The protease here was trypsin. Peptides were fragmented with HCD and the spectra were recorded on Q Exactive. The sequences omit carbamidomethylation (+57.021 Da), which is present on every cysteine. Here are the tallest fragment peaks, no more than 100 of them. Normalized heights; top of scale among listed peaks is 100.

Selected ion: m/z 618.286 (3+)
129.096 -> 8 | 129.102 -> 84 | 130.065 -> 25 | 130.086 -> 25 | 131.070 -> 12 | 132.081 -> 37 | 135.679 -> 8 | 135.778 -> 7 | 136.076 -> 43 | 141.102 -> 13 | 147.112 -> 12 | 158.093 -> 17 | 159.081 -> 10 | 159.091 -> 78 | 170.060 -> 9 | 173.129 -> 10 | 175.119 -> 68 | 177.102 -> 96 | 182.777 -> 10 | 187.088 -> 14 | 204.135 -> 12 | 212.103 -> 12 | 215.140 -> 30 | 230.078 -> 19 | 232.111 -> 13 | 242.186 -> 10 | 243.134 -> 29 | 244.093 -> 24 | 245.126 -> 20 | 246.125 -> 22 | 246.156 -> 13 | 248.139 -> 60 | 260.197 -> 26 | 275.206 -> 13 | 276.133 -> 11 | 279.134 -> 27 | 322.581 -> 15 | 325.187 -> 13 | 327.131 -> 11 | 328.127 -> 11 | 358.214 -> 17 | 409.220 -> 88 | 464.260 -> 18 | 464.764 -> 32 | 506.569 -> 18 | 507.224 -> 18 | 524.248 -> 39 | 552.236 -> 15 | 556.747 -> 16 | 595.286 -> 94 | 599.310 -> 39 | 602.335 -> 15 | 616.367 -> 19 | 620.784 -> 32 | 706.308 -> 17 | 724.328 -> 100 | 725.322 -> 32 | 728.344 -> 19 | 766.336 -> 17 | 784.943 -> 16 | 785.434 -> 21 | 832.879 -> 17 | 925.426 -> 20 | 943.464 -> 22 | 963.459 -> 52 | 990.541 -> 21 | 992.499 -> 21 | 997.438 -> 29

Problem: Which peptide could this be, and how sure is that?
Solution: KQENVEQSWEADYAR
Assignment confidence: secure

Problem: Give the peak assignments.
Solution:
- 724.328: y6+
- 595.286: y5+
- 409.220: y3+
- 159.091: immonium W
- 175.119: y1+
- 136.076: immonium Y
- 599.310: b5+
- 524.248: y4+
- 725.322: y12-H2O++
- 620.784: b10-H2O++
- 997.438: y8+
- 244.093: internal EN
- 925.426: b8-H2O+
- 507.224: y4-NH3+
- 158.093: y1-NH3+
- 358.214: a3+
- 706.308: y6-H2O+
- 556.747: b9-NH3++
- 246.156: y2+

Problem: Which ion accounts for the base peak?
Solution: What appears at m/z 724.328 is y6+, namely the last 6 residues (EADYAR), charge 1+.

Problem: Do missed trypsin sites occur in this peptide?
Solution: 1, C-terminal to K1.

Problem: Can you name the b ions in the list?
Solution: b5.